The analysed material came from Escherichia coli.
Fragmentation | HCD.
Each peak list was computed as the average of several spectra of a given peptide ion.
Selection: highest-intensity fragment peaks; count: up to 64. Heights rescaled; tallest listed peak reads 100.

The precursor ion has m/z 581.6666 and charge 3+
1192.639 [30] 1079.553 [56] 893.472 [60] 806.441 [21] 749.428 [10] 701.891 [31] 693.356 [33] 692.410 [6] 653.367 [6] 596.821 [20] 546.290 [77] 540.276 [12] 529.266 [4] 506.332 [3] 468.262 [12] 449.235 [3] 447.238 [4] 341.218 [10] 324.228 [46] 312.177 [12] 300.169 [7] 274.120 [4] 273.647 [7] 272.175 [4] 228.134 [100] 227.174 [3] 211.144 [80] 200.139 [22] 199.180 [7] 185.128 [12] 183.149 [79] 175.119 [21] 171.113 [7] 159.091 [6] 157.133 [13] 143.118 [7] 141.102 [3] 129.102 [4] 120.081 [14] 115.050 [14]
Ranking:
1. (+43.01)-AILPILWSLFPHHR (0.99)
Monoisotopic mass: 1741.9780 Da; Matched intensity: 94%; Backbone bonds with an ion: 13 of 13; Source protein: Bifunctional glutathionylspermidine synthetase/amidase (gss, P0AES0); Location: 499-512; Protein's organism: Escherichia coli
Explained peaks:
1192.639 [30][y9] 1079.553 [56][y8] 893.472 [60][y7] 806.441 [21][y6] 749.428 [10][y12-H2O(2+)] 701.891 [31][y11(2+)] 693.356 [33][y5] 692.410 [6][?] 653.367 [6][y10(2+)] 596.821 [20][y9(2+)] 546.290 [77][y4] 540.276 [12][y8(2+)] 529.266 [4][y4-NH3] 506.332 [3][?] 468.262 [12][y11(3+)] 449.235 [3][y3] 447.238 [4][y7(2+)] 341.218 [10][b3] 324.228 [46][int. ILP] 312.177 [12][y2] 300.169 [7][int. LW] 274.120 [4][int. WS] 273.647 [7][y4(2+)] 272.175 [4][int. LW-CO] 228.134 [100][b2] 227.174 [3][int. IL] 211.144 [80][int. LP] 200.139 [22][a2] 199.180 [7][int. IL-CO] 185.128 [12][?] 183.149 [79][int. LP-CO] 175.119 [21][y1] 171.113 [7][?] 159.091 [6][immonium W] 157.133 [13][?] 143.118 [7][?] 141.102 [3][?] 129.102 [4][?] 120.081 [14][immonium F] 115.050 [14][b1]